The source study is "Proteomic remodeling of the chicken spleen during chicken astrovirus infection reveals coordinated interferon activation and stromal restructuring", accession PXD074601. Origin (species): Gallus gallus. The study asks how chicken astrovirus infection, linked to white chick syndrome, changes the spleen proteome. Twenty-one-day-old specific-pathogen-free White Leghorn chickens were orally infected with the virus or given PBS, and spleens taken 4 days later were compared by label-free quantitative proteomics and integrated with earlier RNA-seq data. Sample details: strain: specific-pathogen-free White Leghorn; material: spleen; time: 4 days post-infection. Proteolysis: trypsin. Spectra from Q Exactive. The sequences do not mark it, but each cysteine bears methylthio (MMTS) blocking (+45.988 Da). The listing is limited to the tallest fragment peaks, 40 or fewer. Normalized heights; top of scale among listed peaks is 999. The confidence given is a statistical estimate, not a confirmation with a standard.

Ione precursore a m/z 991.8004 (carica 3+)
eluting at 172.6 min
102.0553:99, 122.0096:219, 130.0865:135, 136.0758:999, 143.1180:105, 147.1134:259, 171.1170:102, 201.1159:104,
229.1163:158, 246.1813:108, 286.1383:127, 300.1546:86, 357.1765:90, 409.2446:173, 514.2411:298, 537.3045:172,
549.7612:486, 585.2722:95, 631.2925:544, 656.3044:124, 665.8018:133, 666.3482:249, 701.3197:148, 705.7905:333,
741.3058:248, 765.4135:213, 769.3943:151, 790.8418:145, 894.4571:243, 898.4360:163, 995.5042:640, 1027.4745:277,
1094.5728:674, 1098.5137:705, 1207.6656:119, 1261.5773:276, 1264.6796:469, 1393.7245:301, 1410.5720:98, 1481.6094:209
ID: MPDGLAALEEAYCAVEGIVTEVEQYVK - 0.65; alternatively PMDGLAALEEAYCAVEGIVTEVEQYVK - 0.30
What each peak is under the best match: Imm-Y (136.0758), b11+ (1098.5137), y9+ (1094.5728), y8+ (995.5042), y11+ (1264.6796), y12+ (1393.7245), b10+ (1027.4745), b12+ (1261.5773), y1+ (147.1134), y5+ (666.3482), y7+ (894.4571), y6+ (765.4135), b14+ (1481.6094), y3+ (409.2446), y4+ (537.3045), b9+ (898.4360), internal VE (229.1163), b8+ (769.3943), y1-NH3+ (130.0865), internal DGL (286.1383), b7+ (656.3044), y10+ (1207.6656), y2+ (246.1813), Imm-E (102.0553), b13+ (1410.5720), b6+ (585.2722), internal VEQ (357.1765), internal AVE (300.1546)